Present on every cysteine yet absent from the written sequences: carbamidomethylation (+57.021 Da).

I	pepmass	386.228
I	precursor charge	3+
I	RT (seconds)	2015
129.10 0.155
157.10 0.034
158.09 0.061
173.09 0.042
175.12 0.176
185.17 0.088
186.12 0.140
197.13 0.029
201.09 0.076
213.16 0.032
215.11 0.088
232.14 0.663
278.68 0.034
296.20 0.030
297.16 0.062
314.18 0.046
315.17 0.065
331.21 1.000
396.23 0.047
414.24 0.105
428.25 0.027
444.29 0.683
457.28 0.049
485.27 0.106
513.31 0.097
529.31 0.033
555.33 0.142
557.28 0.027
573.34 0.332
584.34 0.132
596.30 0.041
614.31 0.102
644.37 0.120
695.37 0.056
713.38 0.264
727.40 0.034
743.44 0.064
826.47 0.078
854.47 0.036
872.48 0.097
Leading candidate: VGKEVAELVGR
Conf.: almost certain
Competing matches: none
Modified residues: none
Chemical formula: C50H89N15O16
Explained intensity: 92%
Bonds covered: 10 of 10
Protein: NLR family member X1 (NLRX1, Q86UT6)
Observed mass: 1155.662 Da
Residues whose order the peaks leave open: none
Peaks accounted for:
- 129.10: a(2)
- 157.10: b(2)
- 158.09: y(1)-NH3
- 173.09: AE-CO internal
- 175.12: y(1)
- 185.17: LV-CO internal
- 186.12: GK internal
- 201.09: AE internal
- 213.16: LV internal
- 215.11: y(2)-NH3
- 232.14: y(2)
- 297.16: GKE-H2O internal
- 314.18: y(3)-NH3
- 315.17: GKE internal
- 331.21: y(3)
- 396.23: b(4)-H2O
- 414.24: b(4)
- 428.25: KEVA internal
- 444.29: y(4)
- 513.31: b(5)
- 529.31: y(10)^2
- 555.33: y(5)-H2O
- 573.34: y(5)
- 584.34: b(6)
- 644.37: y(6)
- 695.37: b(7)-H2O
- 713.38: b(7)
- 743.44: y(7)
- 826.47: b(8)
- 854.47: y(8)-H2O
- 872.48: y(8)

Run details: The specimen is from Homo sapiens. The sample was digested using trypsin. The fragmentation method was HCD.